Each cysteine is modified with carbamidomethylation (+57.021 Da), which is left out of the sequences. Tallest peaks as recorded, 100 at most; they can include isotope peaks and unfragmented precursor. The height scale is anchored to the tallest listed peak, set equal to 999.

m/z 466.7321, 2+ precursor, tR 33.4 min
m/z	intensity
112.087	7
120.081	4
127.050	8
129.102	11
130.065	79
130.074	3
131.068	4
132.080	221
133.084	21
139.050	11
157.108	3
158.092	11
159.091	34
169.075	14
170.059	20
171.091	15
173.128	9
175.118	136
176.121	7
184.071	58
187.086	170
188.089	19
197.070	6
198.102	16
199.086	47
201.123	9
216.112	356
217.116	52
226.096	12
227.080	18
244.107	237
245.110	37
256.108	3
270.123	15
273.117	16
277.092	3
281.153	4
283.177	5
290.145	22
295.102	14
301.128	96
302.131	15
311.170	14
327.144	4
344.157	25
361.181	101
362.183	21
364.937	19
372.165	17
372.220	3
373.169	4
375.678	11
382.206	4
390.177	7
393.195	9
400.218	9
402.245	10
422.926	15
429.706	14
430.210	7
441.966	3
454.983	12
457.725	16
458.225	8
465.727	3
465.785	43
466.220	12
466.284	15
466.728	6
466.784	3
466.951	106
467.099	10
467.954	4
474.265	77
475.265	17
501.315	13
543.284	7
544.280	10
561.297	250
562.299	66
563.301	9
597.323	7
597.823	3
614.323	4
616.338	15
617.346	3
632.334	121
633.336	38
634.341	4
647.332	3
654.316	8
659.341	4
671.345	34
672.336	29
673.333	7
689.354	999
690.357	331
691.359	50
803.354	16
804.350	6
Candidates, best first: {"GWGASLADR": 0.99}
Calculated mass: 931.4512 Da | Precursor error: -1.6 ppm | Intensity explained: 73% | Bond coverage: 7 of 8 | Order not fixed by the main ion series: G1-W2
Peak identities:
- y1, 175.118
- y2, 290.145
- y3, 361.181
- y4, 474.265
- y5, 561.297
- y5(2+), 281.153
- y6, 632.334
- y7, 689.354
- b2, 244.107
- b3, 301.128
- b4, 372.165
- y1-H2O, 157.108
- y1-NH3, 158.092
- y2-NH3, 273.117
- y3-NH3, 344.157
- y5-H2O, 543.284
- y6-H2O, 614.323
- y7-H2O, 671.345
- y8-NH3(2+), 429.706
- b2-H2O, 226.096
- a2, 216.112
- precursor-H2O(2+), 457.725
- precursor(2+), 466.728
- int. SL-CO, 173.128
- int. SL, 201.123
- immonium R-NH3, 112.087
- immonium W, 159.091
- y1+i, 176.121
- a2+i, 217.116
- b2+i, 245.110
- b3+i, 302.131
- y3+i, 362.183
- b4+i, 373.169
- y8-NH3(2+)+i, 430.210
- precursor-H2O(2+)+i, 458.225
- y4+i, 475.265
- y5+i, 562.299
- y5+2i, 563.301
- y6+i, 633.336
- y6+2i, 634.341
- y7+i, 690.357
- y7+2i, 691.359

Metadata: organism=Homo sapiens. Frag. method: HCD.